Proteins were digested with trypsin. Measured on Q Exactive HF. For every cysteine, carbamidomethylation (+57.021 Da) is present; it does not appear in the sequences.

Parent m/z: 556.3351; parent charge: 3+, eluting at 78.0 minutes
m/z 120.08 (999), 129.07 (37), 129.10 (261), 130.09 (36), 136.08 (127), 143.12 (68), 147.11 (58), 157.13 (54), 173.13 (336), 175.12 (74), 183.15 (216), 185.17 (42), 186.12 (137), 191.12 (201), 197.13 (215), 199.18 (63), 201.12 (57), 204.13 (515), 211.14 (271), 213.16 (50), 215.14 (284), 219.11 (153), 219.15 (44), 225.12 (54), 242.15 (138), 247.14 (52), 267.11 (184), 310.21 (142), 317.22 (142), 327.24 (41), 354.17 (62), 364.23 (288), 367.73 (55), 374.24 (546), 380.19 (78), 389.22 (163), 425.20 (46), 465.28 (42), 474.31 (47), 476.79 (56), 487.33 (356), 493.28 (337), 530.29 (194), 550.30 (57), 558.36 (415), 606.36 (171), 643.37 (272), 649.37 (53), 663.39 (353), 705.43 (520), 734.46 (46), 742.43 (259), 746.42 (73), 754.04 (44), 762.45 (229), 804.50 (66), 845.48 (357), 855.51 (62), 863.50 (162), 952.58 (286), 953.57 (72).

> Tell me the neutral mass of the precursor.
The neutral mass is 1665.983 Da, from (m/z − 1.00728) × 3.

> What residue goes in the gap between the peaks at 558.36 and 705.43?
Taking the difference yields 147.07, in agreement with phenylalanine (F), residue mass 147.07.

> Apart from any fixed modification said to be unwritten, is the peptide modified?
No modifications to list.

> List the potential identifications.
LIHELGVTVFAIGIGK (confidence 99%)

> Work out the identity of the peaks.
147.11 [y1] | 204.13 [y2] | 317.22 [y3] | 374.24 [y4] | 487.33 [y5] | 558.36 [y6] | 705.43 [y7] | 804.50 [y8] | 364.23 [b3] | 493.28 [b4] | 247.14 [b4 2+] | 606.36 [b5] | 663.39 [b6] | 762.45 [b7] | 863.50 [b8] | 129.10 [y1-H2O] | 130.09 [y1-NH3] | 186.12 [y2-H2O] | 643.37 [y13-H2O 2+] | 845.48 [b8-H2O] | 199.18 [a2] | 465.28 [a4] | 734.46 [a7] | 173.13 [int VT-CO] | 191.12 [int FA-CO] | 201.12 [int VT] | 219.11 [int FA] | 242.15 [int AIG] | 267.11 [int HE] | 380.19 [int IHE] | 389.22 [int FAIG] | 120.08 [imm. F]